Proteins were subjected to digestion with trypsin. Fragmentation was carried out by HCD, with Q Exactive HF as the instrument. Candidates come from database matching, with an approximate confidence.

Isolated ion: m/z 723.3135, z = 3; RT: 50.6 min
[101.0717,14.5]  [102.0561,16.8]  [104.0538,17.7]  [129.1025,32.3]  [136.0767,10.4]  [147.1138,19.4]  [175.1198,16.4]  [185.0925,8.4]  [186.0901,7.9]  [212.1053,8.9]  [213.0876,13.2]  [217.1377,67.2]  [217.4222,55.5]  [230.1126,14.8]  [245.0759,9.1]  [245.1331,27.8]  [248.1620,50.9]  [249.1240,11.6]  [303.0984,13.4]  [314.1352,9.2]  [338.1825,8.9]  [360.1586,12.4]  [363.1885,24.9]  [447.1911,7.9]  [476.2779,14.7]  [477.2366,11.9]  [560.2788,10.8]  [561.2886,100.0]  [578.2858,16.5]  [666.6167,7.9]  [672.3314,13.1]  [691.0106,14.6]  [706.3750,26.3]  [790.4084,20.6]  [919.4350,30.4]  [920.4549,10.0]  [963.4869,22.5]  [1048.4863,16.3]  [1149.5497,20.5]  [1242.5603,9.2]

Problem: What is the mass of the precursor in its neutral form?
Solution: 2166.919 Da, from (m/z − 1.00728) × 3.

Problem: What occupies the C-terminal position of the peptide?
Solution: K, lysine.

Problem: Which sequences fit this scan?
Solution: MLDEEGDTQTEETQPSETK
Confidence: very high, 99%

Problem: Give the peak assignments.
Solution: 147.1138 -> y1, 248.1620 -> y2, 561.2886 -> y5, 790.4084 -> y7, 919.4350 -> y8, 1048.4863 -> y9, 1149.5497 -> y10, 245.1331 -> b2, 360.1586 -> b3, 129.1025 -> y1-H2O, 672.3314 -> y6-NH3, 217.1377 -> a2, 185.0925 -> PS internal, 212.1053 -> TQ-H2O internal, 230.1126 -> TQ internal, 245.0759 -> DE internal, 314.1352 -> PSE internal, 101.0717 -> imm(Q), 102.0561 -> imm(E), 104.0538 -> imm(M)

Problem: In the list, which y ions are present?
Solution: y1, y2, y5, y7, y8, y9 and y10.

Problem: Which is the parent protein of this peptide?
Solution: Eukaryotic translation initiation factor 2 subunit 2 (EIF2S2, P20042), residues 24 to 42.